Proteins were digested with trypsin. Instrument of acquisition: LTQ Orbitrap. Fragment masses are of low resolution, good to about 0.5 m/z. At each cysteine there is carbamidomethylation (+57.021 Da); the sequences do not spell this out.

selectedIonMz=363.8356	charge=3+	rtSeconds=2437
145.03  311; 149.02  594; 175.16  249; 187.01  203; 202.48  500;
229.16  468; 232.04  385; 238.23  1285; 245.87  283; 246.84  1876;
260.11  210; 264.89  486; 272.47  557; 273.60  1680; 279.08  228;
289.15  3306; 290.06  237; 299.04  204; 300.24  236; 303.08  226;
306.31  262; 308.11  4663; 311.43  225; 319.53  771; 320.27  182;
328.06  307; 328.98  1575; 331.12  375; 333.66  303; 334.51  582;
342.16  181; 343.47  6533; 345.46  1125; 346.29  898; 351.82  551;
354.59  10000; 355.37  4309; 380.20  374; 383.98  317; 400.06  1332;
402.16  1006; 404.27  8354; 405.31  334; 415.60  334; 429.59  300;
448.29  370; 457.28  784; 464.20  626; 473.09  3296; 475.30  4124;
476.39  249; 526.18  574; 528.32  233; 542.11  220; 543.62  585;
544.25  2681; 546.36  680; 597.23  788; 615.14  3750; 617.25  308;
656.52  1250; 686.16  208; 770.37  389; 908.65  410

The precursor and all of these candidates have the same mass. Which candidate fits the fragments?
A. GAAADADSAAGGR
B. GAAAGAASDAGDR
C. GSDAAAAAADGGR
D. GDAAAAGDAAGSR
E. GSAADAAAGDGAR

C
Matched b and y ions: 6 for A, 4 for B, 20 for C, 3 for D and 13 for E.

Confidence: secure, 99%
Ion assignments: b_2 145.03, y_1 175.16, y_5^2 238.23, b_3 260.11, y_6^2 273.60, y_3 289.15, b_8^2 308.11, b_4 331.12, b_9^2 343.47, y_9^2 380.20, b_5 402.16, y_4 404.27, y_4 iso1 405.31, y_5-H2O 457.28, b_6 or y_11^2 473.09, y_5 475.30, y_5 iso1 476.39, b_7 544.25, y_6 546.36, b_8 615.14, y_7 617.25